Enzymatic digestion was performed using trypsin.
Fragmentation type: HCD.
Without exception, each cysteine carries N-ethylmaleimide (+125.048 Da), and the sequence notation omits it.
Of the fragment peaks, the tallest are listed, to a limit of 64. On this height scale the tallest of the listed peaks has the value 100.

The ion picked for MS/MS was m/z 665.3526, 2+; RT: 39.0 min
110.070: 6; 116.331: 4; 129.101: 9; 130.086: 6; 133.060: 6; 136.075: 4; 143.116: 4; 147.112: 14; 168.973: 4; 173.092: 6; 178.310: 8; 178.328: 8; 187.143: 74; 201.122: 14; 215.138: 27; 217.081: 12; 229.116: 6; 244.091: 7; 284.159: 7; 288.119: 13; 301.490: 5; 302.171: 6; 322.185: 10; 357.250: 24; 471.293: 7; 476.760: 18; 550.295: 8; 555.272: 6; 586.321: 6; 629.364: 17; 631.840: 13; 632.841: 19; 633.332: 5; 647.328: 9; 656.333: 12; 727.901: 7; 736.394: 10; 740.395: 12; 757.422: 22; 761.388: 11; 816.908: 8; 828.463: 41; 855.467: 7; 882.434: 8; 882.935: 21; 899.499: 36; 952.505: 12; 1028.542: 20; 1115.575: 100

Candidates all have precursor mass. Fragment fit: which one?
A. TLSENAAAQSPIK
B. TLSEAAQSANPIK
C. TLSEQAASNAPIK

Selected: B, TLSEAAQSANPIK. Matches (b and y ions) = 7 for A, 11 for B and 8 for C.

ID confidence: 99%
Fragment assignments: 147.112 (y1), 357.250 (y3), 471.293 (y4), 629.364 (y6), 757.422 (y7), 828.463 (y8), 899.499 (y9), 1028.542 (y10), 1115.575 (y11), 215.138 (b2), 302.171 (b3), 129.101 (y1-H2O), 130.086 (y1-NH3), 740.395 (y7-NH3), 284.159 (b3-H2O), 555.272 (b6-H2O), 187.143 (a2), 201.122 (int LS), 217.081 (int SE), 288.119 (int SEA)